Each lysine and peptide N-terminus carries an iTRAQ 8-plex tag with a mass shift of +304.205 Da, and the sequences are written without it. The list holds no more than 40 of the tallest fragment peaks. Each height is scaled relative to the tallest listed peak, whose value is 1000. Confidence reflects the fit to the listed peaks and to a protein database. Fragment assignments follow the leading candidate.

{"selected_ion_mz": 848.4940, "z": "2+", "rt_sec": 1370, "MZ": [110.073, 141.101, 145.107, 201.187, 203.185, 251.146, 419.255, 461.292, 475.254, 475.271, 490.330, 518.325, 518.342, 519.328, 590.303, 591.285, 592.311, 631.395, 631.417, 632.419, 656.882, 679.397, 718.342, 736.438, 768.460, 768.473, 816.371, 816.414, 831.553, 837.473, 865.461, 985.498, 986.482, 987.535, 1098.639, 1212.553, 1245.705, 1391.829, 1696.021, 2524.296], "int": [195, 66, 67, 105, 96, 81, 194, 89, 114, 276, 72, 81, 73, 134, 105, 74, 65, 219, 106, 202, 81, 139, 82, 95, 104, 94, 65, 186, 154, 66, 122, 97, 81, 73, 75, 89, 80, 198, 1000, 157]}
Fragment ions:
461.292  b2
679.397  b4
736.438  b5
831.553  y5
837.473  a6
865.461  b6
1245.705  b10
Possible identities:
  GVFAGEPAVIK | probable
Modified residues: only the fixed ones; Molecular formula: C65[13C]14H130N18[15N]2O20; Monoisotopic mass: 1695.0181 Da; Backbone bonds with an ion: 5 of 10; Observed mass: 1694.973 Da; Order not fixed by the main ion series: G1-V2, F3-A4, P7-I10

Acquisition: Taxon: Arachis hypogaea. The sample: run type: fraction series; material: shell; extract: high-pH reversed-phase peptide fraction; itraq channels: mixed treatment conditions. Proteolysis was carried out with trypsin. Instrument for these spectra: TripleTOF 5600.